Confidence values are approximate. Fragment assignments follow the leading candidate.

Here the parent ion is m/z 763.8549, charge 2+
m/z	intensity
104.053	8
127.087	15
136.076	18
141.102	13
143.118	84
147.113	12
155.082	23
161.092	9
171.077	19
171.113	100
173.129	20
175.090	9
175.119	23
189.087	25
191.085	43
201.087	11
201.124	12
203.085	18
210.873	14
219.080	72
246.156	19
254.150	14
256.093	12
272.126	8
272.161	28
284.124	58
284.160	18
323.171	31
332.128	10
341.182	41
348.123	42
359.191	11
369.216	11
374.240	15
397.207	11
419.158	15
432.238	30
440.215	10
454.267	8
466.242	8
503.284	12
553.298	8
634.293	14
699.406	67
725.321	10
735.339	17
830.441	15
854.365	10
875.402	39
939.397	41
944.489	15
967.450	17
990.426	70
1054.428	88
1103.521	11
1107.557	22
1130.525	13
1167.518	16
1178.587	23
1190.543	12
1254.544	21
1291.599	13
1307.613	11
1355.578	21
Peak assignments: y1 +R at 175.119; y2 +A at 246.156; y3 +W at 432.238; y5 +SD at 634.293; y6 +T at 735.339; y8 +GM[+15.9949] at 939.397; y9 +D at 1054.428; y10 +I at 1167.518; y11 +S at 1254.544; y12 +T at 1355.578; b2 +AV at 171.113; b3 +T at 272.161; b4 +S at 359.191; y8-CH4SO at 875.402; y9-CH4SO at 990.426; y11-CH4SO at 1190.543; y12-CH4SO at 1291.599; b3-H2O at 254.150; b4-H2O at 341.182; b5-H2O at 454.267; a2 at 143.118; immonium M at 104.053
Proposed peptide: AVTSIDGM[+15.9949]TSDWAR selected as M+1
Reliability: good
Runners-up: none in contention
Molecular formula: C63H100N18O24S
Monoisotopic mass: 1524.6879 Da
Matched intensity: 47%
Backbone bonds with an ion: 10 of 13
Order taken from the database: A1-V2, G7-M8, S10-D11

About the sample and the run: Sample from Bacillus subtilis subsp. subtilis str. 168. Recorded for this sample: strain: 168. The digest was prepared with trypsin. Run on Q Exactive.